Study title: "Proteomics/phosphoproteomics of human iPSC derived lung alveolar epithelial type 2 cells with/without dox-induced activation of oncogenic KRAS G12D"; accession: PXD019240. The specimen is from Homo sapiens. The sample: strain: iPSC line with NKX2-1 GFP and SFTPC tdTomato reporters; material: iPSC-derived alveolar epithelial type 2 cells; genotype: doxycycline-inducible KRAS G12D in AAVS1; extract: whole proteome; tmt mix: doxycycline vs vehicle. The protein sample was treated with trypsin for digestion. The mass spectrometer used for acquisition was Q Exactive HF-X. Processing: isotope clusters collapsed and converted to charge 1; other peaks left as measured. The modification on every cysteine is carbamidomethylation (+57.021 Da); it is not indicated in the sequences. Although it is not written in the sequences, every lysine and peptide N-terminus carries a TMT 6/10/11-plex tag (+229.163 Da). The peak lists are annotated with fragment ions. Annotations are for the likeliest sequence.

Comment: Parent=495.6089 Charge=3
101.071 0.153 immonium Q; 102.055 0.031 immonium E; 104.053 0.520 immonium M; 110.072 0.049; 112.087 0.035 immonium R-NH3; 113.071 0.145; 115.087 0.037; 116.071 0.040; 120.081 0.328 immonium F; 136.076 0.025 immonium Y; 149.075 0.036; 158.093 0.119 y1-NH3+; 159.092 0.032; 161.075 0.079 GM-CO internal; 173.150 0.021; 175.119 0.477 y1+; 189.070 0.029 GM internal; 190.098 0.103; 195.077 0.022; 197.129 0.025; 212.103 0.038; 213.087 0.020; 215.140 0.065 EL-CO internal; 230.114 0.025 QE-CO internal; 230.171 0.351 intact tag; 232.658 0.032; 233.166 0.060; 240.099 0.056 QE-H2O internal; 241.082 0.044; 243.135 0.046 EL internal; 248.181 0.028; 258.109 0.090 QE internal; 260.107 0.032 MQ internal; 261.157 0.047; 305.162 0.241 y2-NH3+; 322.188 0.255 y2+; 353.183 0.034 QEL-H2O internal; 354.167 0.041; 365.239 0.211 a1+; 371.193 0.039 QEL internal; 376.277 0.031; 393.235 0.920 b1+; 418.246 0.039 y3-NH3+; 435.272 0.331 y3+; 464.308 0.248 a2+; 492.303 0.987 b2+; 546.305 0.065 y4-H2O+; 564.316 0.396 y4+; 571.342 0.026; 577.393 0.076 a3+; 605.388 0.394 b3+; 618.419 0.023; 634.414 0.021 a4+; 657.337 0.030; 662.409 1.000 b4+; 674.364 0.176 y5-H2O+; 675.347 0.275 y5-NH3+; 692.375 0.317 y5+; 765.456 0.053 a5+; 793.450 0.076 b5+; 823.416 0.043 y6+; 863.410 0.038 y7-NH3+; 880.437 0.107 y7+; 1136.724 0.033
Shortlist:
1. YVLGMQELFR (99%)
Molecular formula: C66[13C]4H110N15[15N]O17S
Monoisotopic mass: 1483.8060 Da
Matched intensity: 90%
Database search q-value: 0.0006
Source protein: THO complex subunit 3 (THOC3, Q96J01)
Position in protein: 34-43
Observed mass: 1483.805 Da